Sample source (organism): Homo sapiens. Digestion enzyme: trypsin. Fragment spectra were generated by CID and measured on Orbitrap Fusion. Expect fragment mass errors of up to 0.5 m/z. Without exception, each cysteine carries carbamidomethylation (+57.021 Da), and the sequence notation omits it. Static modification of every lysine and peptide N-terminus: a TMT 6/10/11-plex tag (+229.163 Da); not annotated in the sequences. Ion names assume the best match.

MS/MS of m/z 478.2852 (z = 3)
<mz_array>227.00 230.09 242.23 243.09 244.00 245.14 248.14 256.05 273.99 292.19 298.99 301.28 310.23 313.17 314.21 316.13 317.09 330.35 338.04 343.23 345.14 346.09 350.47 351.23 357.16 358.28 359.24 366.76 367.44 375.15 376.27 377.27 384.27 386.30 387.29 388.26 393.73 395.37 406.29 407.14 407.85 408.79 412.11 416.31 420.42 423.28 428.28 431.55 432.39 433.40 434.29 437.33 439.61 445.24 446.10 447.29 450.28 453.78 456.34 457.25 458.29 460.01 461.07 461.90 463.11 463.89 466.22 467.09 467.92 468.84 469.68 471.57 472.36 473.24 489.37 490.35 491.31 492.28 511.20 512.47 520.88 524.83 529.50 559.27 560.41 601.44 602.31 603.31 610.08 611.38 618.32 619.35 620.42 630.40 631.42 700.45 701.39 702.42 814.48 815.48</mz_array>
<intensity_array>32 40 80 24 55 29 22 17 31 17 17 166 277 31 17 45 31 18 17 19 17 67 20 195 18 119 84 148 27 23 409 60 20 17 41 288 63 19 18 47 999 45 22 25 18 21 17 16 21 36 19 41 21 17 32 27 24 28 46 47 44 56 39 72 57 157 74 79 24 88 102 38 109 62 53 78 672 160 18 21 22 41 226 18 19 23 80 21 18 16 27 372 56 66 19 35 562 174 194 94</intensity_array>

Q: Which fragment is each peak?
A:
407.85	b(6)²⁺
491.31	y(2)
701.39	b(5)
376.27	y(1)
619.35	y(3)
310.23	y(3)²⁺
529.50	b(8)²⁺ or y(8)-NH3²⁺
351.23	b(5)²⁺
814.48	b(6)
702.42	b(5) isotope
492.28	y(2) isotope
366.76	y(4)²⁺
815.48	b(6) isotope
602.31	y(3)-NH3
630.40	b(4)
377.27	y(1) isotope
620.42	y(3) isotope
603.31	y(3)-NH3 isotope
631.42	b(4) isotope

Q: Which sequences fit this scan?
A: ELSAALQDK
Match probability: 0.99

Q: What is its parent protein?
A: Nuclear mitotic apparatus protein 1 (NUMA1, Q14980), residues 365 to 373.